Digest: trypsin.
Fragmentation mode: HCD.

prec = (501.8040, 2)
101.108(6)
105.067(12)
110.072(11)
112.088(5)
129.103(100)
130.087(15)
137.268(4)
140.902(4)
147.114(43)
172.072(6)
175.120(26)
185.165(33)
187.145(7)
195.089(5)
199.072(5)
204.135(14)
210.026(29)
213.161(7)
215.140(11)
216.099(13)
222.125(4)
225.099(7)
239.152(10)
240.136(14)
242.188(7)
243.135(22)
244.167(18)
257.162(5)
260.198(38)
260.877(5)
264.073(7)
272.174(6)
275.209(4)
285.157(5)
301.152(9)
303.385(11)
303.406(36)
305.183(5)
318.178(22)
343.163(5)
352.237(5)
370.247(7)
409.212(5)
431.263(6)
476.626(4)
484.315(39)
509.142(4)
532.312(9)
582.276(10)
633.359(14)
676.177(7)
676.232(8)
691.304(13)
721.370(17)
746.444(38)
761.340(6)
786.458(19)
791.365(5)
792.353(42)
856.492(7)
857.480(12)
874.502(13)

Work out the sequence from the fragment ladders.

Precursor m/z 501.8040 at 2+ works out to 1001.593 Da neutral mass.

Starting from water plus a proton (19.018), the y series reads from the C-terminus:
y1 147.114: +128.096 = K
y2 204.135: +57.021 = G
y3 318.178: +114.043 = N
y4 431.263: +113.085 = L/I
y5 532.312: +101.049 = T
y6 633.359: +101.047 = T
y7 746.444: +113.085 = L/I
y8 874.502: +128.058 = Q
Step from the final y ion to the whole peptide (MH+): 128.10 = K

b ions in order from the N-terminus, measured from a proton (1.007):
b2 257.162: +256.155 = a gap that could be K + Q
b3 370.247: +113.085 = L/I
b? 856.492: +486.245 = a stretch that the mass alone does not identify
MH+ - H2O - last b ion: 128.10 = K

The matching peptide is KQLTTINGK; 1001.587 Da is its calculated mass. These steps cannot tell L from I.

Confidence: 99%
Fragment matches: a1 (101.11); y1-H2O (129.10); y1-NH3 (130.09); y1 (147.11); y2 (204.14); b2-H2O (239.15); b2-NH3 (240.14); b2 (257.16); internal ING (285.16); y3-NH3 (301.15); y3 (318.18); b3-H2O (352.24); b3 (370.25); y4 (431.26); y5 (532.31); y6 (633.36); y7 (746.44); b8 (856.49); y8-NH3 (857.48); y8 (874.50)